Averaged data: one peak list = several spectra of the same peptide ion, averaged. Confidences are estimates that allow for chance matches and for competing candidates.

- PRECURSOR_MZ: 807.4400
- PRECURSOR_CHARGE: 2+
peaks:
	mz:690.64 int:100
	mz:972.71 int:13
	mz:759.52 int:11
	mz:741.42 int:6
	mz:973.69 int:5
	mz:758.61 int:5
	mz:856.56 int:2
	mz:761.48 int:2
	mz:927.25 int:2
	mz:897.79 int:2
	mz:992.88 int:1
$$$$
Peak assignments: 690.64: y12²⁺ | 741.42: b6 | 759.52: y7 | 856.56: y8-NH3 | 972.71: y9 | 973.69: y9 isotope
Match: FSPYFVNPIVVGFK
Estimated confidence: 0.90
Other contenders: none in contention
Elemental formula: C82H116N16O18 | Monoisotopic mass: 1612.8654 Da | Explained intensity: 92% | Bond coverage: 4 of 13 | Residues whose order the peaks leave open: F1-S2, P3-F5, P8-K14

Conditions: The biological source of the sample is Plasmodium falciparum. Which fragmentation method? CID. Fragments were measured at unit resolution, so match them within 0.5 m/z.